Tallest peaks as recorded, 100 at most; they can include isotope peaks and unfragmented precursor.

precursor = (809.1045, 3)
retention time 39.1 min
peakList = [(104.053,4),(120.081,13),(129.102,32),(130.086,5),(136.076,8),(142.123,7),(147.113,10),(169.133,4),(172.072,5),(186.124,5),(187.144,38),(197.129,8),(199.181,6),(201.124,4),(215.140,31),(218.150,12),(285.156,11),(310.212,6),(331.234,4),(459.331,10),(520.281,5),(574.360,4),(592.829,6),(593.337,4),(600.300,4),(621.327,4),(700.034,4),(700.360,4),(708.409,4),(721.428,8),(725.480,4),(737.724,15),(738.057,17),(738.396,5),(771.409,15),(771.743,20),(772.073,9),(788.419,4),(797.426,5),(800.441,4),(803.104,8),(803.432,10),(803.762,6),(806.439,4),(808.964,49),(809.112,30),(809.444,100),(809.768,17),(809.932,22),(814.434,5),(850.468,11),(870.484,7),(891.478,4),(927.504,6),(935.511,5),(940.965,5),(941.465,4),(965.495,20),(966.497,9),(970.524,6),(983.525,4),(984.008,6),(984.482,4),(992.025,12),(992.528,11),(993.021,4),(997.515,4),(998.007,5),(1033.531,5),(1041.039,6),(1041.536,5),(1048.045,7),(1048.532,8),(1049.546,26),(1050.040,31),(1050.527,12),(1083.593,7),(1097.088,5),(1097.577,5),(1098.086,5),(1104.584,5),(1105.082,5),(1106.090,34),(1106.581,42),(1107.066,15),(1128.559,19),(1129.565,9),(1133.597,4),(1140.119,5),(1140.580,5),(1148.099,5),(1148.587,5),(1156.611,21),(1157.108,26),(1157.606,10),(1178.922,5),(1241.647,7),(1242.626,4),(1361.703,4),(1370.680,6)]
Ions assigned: 147.113 y1, 218.150 y2, 331.234 y3, 459.331 y4, 574.360 y5, 721.428 y6, 850.468 y7, 965.495 y8, 1128.559 y9, 1241.647 y10, 621.327 y10²⁺, 1370.680 y11, 806.439 y13²⁺, 870.484 y14²⁺, 992.025 y16²⁺, 1049.546 y17²⁺, 700.034 y17³⁺, 1106.090 y18²⁺, 737.724 y18³⁺, 1156.611 y19²⁺, 771.409 y19³⁺, 215.140 b2, 814.434 b7, 927.504 b8, 592.829 b10²⁺, 788.419 b13²⁺, 1048.045 b17²⁺, 1104.584 b18²⁺, 129.102 y1-H2O, 130.086 y1-NH3, 201.124 y2-NH3, 797.426 y13-H2O²⁺, 983.525 y16-NH3²⁺, 1041.039 y17-NH3²⁺, 1097.088 y18-H2O²⁺, 1097.577 y18-NH3²⁺, 1148.099 y19-NH3²⁺, 197.129 b2-H2O, 310.212 b3-H2O, 187.144 a2, 803.104 prec-H2O³⁺, 120.081 immonium F, 136.076 immonium Y, 738.057 y18³⁺ iso1, 738.396 y18³⁺ iso2, 771.743 y19³⁺ iso1, 772.073 y19³⁺ iso2, 803.432 prec-H2O³⁺ iso1, 803.762 prec-H2O³⁺ iso2, 966.497 y8 iso1, 992.528 y16²⁺ iso1, 993.021 y16²⁺ iso2, 1041.536 y17-NH3²⁺ iso1, 1050.040 y17²⁺ iso1, 1098.086 y18-NH3²⁺ iso1, 1105.082 b18²⁺ iso1, 1129.565 y9 iso1, 1157.108 y19²⁺ iso1, 1157.606 y19²⁺ iso2
Assignment: ITIDNEKLKELYDEFDKIAK, 0.99
Formula: C110H177N25O36
Precursor error: +5.3 ppm
Species: Methanococcus maripaludis
Precursor neutral mass: 2424.292 Da
Order taken from the database: N5-E6

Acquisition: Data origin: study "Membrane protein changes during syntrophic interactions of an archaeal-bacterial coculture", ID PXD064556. Species listed for the study: Nitratidesulfovibrio vulgaris str. Hildenborough and Methanococcus maripaludis S2. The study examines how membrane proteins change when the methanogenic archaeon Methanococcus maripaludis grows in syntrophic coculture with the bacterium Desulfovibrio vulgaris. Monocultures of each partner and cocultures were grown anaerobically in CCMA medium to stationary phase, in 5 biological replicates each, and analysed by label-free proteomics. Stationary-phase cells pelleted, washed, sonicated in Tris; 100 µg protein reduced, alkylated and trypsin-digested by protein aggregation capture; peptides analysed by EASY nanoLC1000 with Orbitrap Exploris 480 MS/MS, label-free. Proteolytic enzyme: trypsin. Instrument: Orbitrap Exploris 480, HCD.